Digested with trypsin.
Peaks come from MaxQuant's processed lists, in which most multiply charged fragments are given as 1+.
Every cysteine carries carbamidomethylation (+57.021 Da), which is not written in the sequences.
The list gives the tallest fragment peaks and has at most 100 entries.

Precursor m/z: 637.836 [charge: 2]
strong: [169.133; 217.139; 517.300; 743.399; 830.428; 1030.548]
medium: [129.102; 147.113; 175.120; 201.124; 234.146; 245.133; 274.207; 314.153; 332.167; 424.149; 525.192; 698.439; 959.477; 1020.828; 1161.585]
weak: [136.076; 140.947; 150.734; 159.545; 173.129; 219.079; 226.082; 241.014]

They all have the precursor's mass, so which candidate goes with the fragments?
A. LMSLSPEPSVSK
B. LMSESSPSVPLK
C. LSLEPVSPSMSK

Answer: A
The number of matched b and y ions is 9 for A, 5 for B and 4 for C.

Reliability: very strong
Explained peaks:
147.113: y(1) +K
234.146: y(2) +S
517.300: y(5) +PSV
743.399: y(7) +PE
830.428: y(8) +S
1030.548: y(10) +SL
1161.585: y(11) +M
245.133: b(2) +LM
332.167: b(3) +S
129.102: y(1)-H2O
314.153: b(3)-H2O
217.139: a(2)
173.129: SL-CO internal
201.124: SL internal
219.079: MS internal